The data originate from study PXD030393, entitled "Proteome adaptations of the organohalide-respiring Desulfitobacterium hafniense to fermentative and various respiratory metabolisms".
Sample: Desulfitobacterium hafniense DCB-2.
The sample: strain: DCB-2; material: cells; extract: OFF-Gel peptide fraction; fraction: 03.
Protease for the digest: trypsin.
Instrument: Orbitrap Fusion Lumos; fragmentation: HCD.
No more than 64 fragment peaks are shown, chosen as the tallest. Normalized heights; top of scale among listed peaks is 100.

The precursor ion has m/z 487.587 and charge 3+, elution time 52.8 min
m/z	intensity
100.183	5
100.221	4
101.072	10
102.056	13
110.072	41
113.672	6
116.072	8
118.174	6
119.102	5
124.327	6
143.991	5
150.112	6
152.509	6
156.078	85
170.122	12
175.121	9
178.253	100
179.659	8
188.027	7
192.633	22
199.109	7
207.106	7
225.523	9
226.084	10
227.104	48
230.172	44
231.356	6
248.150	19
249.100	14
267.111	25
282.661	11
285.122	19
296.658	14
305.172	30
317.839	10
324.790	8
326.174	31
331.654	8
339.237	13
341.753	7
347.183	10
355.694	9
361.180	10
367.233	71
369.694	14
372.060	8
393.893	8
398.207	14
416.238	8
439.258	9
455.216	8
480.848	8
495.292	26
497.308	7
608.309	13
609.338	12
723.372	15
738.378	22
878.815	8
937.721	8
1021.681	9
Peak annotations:
  156.078 y1 +H
  285.122 y2 +E
  398.207 y3 +L
  723.372 y6 +PEV
  367.233 b1 +[+229.1629]-H
  495.292 b2 +Q
  248.150 b2²⁺
  609.338 b3 +N
  305.172 b3²⁺
  738.378 b4 +E
  369.694 b4²⁺
  267.111 y2-H2O
  608.309 y5-H2O
  296.658 b3-NH3²⁺
  361.180 b4-NH3²⁺
  339.237 a1
  199.109 EP-CO internal
  227.104 EP internal
  326.174 PEV internal
  439.258 PEVL internal
  455.216 EPEV internal
  101.072 Imm-Q
  102.056 Imm-E
  110.072 Imm-H
  230.172 tag ion
Rank 1: [+229.1629]-HQNEPEVLEH (confidence 0.99)
Theoretical neutral mass: 1459.7258 Da
Share of listed intensity explained: 61%
Cleavages seen: 7 of 9
From protein: Metal dependent phosphohydrolase (Dhaf_3139, B8G0A1)
Position in protein: 343-352
Species: Desulfitobacterium hafniense
Measured neutral mass: 1459.739 Da
Termini: one end was not made by the enzyme